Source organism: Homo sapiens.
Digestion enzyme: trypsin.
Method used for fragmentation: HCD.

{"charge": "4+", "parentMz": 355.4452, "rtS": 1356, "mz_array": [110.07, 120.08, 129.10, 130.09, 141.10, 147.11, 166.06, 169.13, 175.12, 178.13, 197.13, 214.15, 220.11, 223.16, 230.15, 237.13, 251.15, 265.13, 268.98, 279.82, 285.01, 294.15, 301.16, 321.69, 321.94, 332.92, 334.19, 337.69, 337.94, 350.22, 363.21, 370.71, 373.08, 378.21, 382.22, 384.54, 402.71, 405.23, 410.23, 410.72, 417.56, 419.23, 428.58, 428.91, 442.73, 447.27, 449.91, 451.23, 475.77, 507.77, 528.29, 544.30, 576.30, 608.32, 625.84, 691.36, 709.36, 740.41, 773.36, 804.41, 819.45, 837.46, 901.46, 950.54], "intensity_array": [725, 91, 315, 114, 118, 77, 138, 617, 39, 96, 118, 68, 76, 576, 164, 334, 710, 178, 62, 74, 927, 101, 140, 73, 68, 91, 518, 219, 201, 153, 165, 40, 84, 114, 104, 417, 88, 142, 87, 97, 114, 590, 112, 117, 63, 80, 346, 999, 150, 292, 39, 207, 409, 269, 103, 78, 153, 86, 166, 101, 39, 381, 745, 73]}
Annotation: {"147.11": "y1 +K", "294.15": "y2 +M[+15.9949]", "804.41": "y6", "402.71": "y6^2", "901.46": "y7 +P", "451.23": "y7^2", "301.16": "y7^3", "507.77": "y8^2 +L", "576.30": "y9^2 +H", "384.54": "y9^3", "625.84": "y10^2 +V", "417.56": "y10^3", "449.91": "y11^3 +P", "337.69": "y11^4", "405.23": "b4", "129.10": "y1-18", "130.09": "y1-17", "230.15": "y2-64", "740.41": "y6-64", "370.71": "y6-64^2", "837.46": "y7-64", "419.23": "y7-64^2", "950.54": "y8-64", "475.77": "y8-64^2", "544.30": "y9-64^2", "363.21": "b7-18^2", "141.10": "a2", "334.19": "internal PVH", "350.22": "internal VHL", "382.22": "internal PQR", "447.27": "internal PVHL", "608.32": "internal PQRPE", "110.07": "imm(H)", "337.94": "y11^4 13C"}
Suggested sequence: APVHLPQRPEM[+15.9949]K
Certainty: 0.99
PTMs: oxidation on M11
Theoretical neutral mass: 1417.7500 Da
Precursor neutral mass: 1417.752 Da